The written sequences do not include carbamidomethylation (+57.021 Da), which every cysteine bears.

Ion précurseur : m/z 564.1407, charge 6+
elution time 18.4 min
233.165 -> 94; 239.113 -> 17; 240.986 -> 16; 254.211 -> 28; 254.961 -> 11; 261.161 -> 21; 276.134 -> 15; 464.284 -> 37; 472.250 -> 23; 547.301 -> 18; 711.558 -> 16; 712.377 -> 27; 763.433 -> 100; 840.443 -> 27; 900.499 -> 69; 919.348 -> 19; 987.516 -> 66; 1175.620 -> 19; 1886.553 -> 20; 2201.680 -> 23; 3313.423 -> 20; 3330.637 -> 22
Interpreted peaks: 233.165 [internal IF-CO] | 239.113 [internal HT] | 261.161 [internal IF] | 276.134 [internal FQ] | 464.284 [y4] | 547.301 [b5-H2O] | 712.377 [b6] | 763.433 [y7] | 840.443 [b7] | 900.499 [y8] | 987.516 [b8]
Interpretation: VNHTIFQFLVNVGIRTNIFEHHGIEFGIK - tentative, 60%
Measured neutral mass: 3378.801 Da

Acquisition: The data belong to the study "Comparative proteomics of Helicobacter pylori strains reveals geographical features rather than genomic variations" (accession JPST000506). Experimental condition: organism: Helicobacter pylori. The digestion used trypsin.